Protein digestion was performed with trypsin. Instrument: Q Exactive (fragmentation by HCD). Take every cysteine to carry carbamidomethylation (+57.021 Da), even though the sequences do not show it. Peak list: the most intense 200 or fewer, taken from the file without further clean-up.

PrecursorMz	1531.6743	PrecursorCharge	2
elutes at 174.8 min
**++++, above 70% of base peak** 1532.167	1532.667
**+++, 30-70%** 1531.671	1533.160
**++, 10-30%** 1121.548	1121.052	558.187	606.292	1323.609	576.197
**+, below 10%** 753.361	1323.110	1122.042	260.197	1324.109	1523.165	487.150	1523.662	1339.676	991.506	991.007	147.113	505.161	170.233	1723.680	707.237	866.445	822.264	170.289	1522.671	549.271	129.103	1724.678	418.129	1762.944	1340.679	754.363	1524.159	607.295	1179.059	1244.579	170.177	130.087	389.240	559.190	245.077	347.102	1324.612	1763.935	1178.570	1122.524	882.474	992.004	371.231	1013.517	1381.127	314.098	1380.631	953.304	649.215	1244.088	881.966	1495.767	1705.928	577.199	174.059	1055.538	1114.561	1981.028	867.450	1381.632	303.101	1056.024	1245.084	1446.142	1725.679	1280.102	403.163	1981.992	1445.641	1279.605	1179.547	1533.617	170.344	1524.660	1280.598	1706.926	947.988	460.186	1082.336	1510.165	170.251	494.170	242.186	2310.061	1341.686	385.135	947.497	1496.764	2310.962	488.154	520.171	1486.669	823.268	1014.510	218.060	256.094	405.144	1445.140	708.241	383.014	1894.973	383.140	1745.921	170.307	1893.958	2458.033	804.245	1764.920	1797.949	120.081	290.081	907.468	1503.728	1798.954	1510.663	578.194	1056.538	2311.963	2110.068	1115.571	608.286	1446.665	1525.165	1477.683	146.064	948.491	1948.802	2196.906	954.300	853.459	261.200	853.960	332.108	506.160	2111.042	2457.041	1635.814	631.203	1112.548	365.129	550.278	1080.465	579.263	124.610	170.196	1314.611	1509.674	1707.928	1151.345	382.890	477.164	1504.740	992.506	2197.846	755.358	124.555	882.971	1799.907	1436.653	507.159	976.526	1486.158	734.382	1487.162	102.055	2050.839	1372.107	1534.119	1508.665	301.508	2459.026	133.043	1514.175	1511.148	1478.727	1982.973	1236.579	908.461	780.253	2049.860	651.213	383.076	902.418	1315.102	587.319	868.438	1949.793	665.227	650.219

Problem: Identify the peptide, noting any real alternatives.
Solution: (+42.01)-MEDSAMDMESMGPLRPQTFLFGCELK
Est. probability: 0.99

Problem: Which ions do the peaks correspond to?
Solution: 1532.17 is p++ isotope, 1532.67 is p++ 2nd isotope, 1531.67 is p++, 1533.16 is p++ 3rd isotope, 1121.55 is y19++ isotope, 1121.05 is y19++, 558.19 is b5-H2O, 606.29 is y5, 1323.61 is y23++ isotope, 576.20 is b5, 753.36 is y6, 1323.11 is y23++, 1122.04 is y19++ 2nd isotope, 260.20 is y2, 1324.11 is y23++ 2nd isotope, 1523.17 is p-H2O++ isotope, 487.15 is b4-H2O, 1523.66 is p-H2O++ 2nd isotope, 1339.68 is y11, 991.51 is y17++ isotope, 991.01 is y17++, 147.11 is y1, 505.16 is b4, 1723.68 is b15, 707.24 is b6, 866.45 is y7, 822.26 is b7, 1522.67 is p-H2O++, 549.27 is y4, 129.10 is y1-H2O, 1724.68 is b15 isotope, 418.13 is b3, 1762.94 is y15, 1340.68 is y11 isotope, 754.36 is y6 isotope, 1524.16 is p-H2O++ 3rd isotope, 607.30 is y5 isotope, 1244.58 is y21++ isotope, 130.09 is y1-NH3, 389.24 is y3, 559.19 is b5-H2O isotope, 245.08 is int ED, 347.10 is int GCE, 1324.61 is y23++ 3rd isotope, 1763.94 is y15 isotope, 1178.57 is y20++, 882.47 is y15++ isotope, 992.00 is y17++ 2nd isotope, 371.23 is y3-H2O, 1013.52 is y8, 1381.13 is y24++ isotope, 314.10 is int EDS-H2O, 1380.63 is y24++, 953.30 is b8, 1244.09 is y21++, 881.97 is y15++, 1495.77 is y12, 1705.93 is y14, 577.20 is b5 isotope, 174.06 is b1, 1055.54 is y18++, 1114.56 is y9, 1981.03 is y17, 867.45 is y7 isotope, 1381.63 is y24++ 2nd isotope, 303.10 is b2, 1245.08 is y21++ 2nd isotope, 1446.14 is y25++ 2nd isotope, 1725.68 is b15 2nd isotope, 1280.10 is y22++ isotope, 403.16 is int CEL, 1445.64 is y25++ isotope, 1279.61 is y22++, 1280.60 is y22++ 2nd isotope, 1706.93 is y14 isotope, 460.19 is int GCEL, 1082.34 is b9, 494.17 is int FGCE, 242.19 is y2-H2O, 1341.69 is y11 2nd isotope, 947.50 is y16++, 1496.76 is y12 isotope, 488.15 is b4-H2O isotope, 823.27 is b7 isotope, 218.06 is int GC, 405.14 is int DSAM, 1445.14 is y25++, 708.24 is b6 isotope, 1894.97 is y16 isotope, 1745.92 is y15-NH3, 1893.96 is y16, 2458.03 is b21 isotope, 804.25 is b7-H2O, 120.08 is imm(F), 290.08 is int CE, 2110.07 is y18, 1115.57 is y9 isotope, 146.06 is a1, 1948.80 is b17, 2196.91 is b19, 954.30 is b8 isotope, 853.46 is y14++, 261.20 is y2 isotope, 853.96 is y14++ isotope, 332.11 is int EDS, 506.16 is b4 isotope, 2457.04 is b21, 1112.55 is y19-NH3++, 365.13 is int FGC, 550.28 is y4 isotope, 1314.61 is y23-NH3++, 1707.93 is y14 2nd isotope, 477.16 is a4, 992.51 is y17++ 3rd isotope, 882.97 is y15++ 2nd isotope, 1436.65 is y25-NH3++, 507.16 is int MDME, 102.06 is imm(E), 1372.11 is y24-NH3++, 2459.03 is b21 2nd isotope, 133.04 is imm(C(cam)), 1478.73 is y12-NH3, 2049.86 is b18, 1315.10 is y23-NH3++ isotope, 587.32 is int PQTFL, 1949.79 is b17 isotope

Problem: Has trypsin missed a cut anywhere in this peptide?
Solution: None.